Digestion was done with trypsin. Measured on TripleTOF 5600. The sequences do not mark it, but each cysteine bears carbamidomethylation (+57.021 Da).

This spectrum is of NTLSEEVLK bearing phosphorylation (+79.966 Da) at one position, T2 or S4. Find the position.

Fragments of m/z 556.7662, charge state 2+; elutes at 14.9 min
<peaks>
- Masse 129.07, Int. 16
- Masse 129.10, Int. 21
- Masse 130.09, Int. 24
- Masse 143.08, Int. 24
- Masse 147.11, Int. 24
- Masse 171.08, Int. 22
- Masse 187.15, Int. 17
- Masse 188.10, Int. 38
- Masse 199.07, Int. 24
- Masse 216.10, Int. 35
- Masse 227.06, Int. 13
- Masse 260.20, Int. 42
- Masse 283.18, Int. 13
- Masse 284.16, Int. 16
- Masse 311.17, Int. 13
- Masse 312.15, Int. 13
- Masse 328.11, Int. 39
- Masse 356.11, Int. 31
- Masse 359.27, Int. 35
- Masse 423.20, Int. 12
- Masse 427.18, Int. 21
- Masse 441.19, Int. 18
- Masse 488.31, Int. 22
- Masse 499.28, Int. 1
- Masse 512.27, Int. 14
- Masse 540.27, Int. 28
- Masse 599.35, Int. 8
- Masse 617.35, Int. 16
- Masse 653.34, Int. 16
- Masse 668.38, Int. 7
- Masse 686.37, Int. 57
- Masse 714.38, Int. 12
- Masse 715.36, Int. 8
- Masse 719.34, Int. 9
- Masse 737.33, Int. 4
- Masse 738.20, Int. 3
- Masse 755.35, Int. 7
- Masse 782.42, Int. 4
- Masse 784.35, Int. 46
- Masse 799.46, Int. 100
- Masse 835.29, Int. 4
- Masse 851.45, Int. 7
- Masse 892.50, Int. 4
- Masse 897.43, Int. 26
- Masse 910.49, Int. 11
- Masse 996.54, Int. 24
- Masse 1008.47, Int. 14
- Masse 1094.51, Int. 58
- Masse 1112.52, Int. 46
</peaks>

Looking at b2 at 216.10, y6 at 784.35 and y7 at 897.43, the match is with S4, not with T2. The modification is on S4: NTLS[Phospho]EEVLK.

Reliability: 99%
Annotation:
147.11 → y1
188.10 → a2
199.07 → b2-NH3
216.10 → b2
260.20 → y2
311.17 → b3-H2O
312.15 → b3-NH3
359.27 → y3
488.31 → y4
599.35 → y5-H2O
617.35 → y5
686.37 → y6-H3PO4
755.35 → b7-H3PO4
784.35 → y6
799.46 → y7-H3PO4
897.43 → y7
1112.52 → p